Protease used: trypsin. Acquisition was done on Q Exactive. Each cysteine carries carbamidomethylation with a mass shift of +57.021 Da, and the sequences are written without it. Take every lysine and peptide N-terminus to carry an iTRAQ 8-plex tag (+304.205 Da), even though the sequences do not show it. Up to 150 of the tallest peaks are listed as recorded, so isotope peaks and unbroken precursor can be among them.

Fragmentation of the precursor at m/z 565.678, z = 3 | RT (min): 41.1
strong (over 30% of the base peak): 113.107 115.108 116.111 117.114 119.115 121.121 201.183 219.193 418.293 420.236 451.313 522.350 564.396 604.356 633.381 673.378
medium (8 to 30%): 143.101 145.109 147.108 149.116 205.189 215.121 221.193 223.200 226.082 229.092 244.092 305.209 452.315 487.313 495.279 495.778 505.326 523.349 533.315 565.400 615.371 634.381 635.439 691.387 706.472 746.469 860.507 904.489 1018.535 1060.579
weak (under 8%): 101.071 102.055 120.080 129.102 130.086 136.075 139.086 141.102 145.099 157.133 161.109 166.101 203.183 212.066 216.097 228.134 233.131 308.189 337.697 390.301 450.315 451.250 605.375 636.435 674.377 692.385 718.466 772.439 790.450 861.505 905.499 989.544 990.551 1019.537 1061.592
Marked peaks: 451.31 y1 +K, 522.35 y2 +A, 635.44 y3 +L, 706.47 y4 +A, 418.29 b1 +L, 505.33 b2 +S, 633.38 b3 +Q, 746.47 b4 +L, 860.51 b5 +N, 989.54 b6 +E, 1060.58 b7 +A, 487.31 b2-H2O, 615.37 b3-H2O, 390.30 a1, 605.38 a3, 718.47 a4, 101.07 immonium Q, 102.06 immonium E, 305.21 whole tag, 113.11 reporter, 115.11 reporter, 116.11 reporter, 117.11 reporter, 119.12 reporter, 121.12 reporter, 452.32 y1 M+1, 523.35 y2 M+1, 634.38 b3 M+1, 861.51 b5 M+1, 990.55 b6 M+1, 1061.59 b7 M+1
Sequence: LSQLNEALAK [99%]
Molecular formula: C61[13C]14H131N19[15N]2O22
Monoisotopic mass: 1694.0188 Da
Bonds covered: 9 of 9
Organism: Ctenopharyngodon idella
Neutral mass: 1694.012 Da